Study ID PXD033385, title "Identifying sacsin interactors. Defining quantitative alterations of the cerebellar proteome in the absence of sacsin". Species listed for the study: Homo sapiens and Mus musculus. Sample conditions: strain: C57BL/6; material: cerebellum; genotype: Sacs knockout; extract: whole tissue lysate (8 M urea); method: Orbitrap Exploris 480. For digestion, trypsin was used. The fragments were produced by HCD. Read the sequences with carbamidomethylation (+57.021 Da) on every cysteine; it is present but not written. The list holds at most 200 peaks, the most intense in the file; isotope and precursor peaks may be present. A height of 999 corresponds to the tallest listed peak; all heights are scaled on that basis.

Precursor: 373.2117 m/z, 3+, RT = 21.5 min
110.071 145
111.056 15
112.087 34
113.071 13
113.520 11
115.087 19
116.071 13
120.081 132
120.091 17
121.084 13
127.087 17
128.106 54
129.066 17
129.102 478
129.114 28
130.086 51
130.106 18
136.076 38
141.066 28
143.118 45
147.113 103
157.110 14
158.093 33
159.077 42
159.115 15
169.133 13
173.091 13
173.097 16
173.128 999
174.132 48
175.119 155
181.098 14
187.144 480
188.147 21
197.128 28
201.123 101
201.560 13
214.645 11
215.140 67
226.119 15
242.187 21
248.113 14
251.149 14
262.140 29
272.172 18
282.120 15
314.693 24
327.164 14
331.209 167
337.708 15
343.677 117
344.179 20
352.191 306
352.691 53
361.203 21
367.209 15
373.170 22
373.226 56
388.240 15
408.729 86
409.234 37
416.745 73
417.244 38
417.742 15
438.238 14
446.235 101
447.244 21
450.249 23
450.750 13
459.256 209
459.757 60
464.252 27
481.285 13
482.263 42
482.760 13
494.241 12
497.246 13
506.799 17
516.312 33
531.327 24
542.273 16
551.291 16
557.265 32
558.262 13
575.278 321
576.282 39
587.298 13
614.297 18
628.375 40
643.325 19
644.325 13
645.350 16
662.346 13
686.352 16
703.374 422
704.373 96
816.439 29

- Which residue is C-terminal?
  Arginine, symbol R.

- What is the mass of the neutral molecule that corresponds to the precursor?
  M = (m/z − 1.00728) × 3 = 1116.613 Da.

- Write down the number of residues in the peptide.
  The peptide has 10 residues.

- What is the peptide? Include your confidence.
  SITLKEDGVR
Conf.: 99%

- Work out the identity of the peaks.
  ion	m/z
R-NH3 immonium	112.087
R immonium	129.114
y1-H2O	157.110
y1-NH3	158.093
a2	173.128
a2 M+1	174.132
y1	175.119
int. IT-CO	187.144
int. IT-CO M+1	188.147
int. IT-H2O	197.128
b2	201.123
int. IT	215.140
int. LK	242.187
y3	331.209
y6-NH3++	343.677
y6-NH3++ M+1	344.179
y6++	352.191
y6++ M+1	352.691
p-H2O+++	367.209
int. KED	373.170
y7++	408.729
y7++ M+1	409.234
y4	446.235
y8-H2O++	450.249
y8-H2O++ M+1	450.750
y8++	459.256
y8++ M+1	459.757
y5-H2O	557.265
y5	575.278
y5 M+1	576.282
y6-NH3	686.352
y6	703.374
y6 M+1	704.373

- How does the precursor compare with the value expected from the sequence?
  Compared with the calculated m/z (373.2119), the error amounts to -0.6 ppm.

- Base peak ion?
  mz=173.128; ion=a2; description=the first 2 residues (SI), charge 1+, minus CO

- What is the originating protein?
  Solute carrier family 25 member 3 (Slc25a3, Q8VEM8, Mus musculus), residues 103 to 112.